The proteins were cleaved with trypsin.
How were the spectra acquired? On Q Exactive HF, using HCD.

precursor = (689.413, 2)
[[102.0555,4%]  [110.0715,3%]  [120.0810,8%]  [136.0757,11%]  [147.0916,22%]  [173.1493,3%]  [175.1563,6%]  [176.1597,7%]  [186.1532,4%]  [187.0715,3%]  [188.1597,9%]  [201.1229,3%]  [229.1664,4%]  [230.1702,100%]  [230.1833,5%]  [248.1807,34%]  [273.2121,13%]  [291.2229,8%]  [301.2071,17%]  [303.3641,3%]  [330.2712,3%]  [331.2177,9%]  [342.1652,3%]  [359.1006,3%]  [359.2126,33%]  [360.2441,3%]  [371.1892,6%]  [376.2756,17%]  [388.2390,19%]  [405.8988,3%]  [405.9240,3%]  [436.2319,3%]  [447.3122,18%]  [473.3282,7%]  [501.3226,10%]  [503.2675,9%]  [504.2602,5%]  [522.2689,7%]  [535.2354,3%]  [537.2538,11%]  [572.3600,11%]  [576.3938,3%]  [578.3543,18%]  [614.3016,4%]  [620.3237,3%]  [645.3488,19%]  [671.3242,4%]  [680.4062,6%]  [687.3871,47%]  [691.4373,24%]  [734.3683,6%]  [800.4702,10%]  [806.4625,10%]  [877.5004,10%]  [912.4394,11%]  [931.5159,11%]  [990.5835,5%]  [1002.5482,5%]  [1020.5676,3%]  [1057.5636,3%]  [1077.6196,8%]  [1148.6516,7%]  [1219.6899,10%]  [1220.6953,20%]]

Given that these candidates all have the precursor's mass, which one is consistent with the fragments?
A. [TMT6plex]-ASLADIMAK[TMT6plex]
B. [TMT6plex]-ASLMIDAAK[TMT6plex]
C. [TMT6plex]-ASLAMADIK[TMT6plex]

[TMT6plex]-ASLADIMAK[TMT6plex], option A. Matched fragment ions of the b and y series: 16 for A, 10 for B and 10 for C.

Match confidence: near certain, 99%
Peak annotations:
  230.1702 tag ion
  273.2121 a1
  301.2071 b1
  360.2441 a2
  376.2756 y1
  388.2390 b2
  447.3122 y2
  473.3282 a3
  501.3226 b3
  572.3600 b4
  578.3543 y3
  680.4062 prec-H2O^2
  687.3871 b5
  691.4373 y4
  800.4702 b6
  806.4625 y5
  877.5004 y6
  931.5159 b7
  990.5835 y7
  1002.5482 b8
  1077.6196 y8